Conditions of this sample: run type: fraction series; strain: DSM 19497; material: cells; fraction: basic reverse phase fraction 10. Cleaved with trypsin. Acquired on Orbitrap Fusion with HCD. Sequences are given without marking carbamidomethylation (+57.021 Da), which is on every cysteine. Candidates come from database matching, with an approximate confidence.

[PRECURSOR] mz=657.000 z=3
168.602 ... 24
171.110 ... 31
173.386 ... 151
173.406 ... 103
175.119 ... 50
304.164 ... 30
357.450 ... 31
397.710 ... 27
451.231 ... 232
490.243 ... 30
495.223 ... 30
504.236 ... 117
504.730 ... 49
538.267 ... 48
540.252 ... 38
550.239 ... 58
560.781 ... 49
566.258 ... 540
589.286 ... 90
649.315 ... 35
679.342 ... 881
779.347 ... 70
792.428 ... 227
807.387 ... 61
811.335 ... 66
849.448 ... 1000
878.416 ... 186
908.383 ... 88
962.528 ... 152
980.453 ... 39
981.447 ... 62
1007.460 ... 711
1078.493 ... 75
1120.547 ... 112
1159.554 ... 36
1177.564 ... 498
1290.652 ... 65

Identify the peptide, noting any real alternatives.
VPHWETGAELGILDFER 0.99

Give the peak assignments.
y1 at 175.119 | y2 at 304.164 | y3 at 451.231 | b9-H2O++ at 495.223 | b9++ at 504.236 | int. PHWE at 550.239 | b10++ at 560.781 | y4 at 566.258 | b11++ at 589.286 | b5 at 649.315 | y5 at 679.342 | y6 at 792.428 | b7 at 807.387 | y7 at 849.448 | b8 at 878.416 | y8 at 962.528 | b9 at 1007.460 | b10 at 1120.547 | b11-H2O at 1159.554 | b11 at 1177.564 | b12 at 1290.652

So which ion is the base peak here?
The peak at m/z 849.448 is the ion y7, which here means the last 7 residues (GILDFER), charge 1+.

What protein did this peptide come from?
Serine--tRNA ligase (serS, A0A0D8FR43), residues 152 to 168.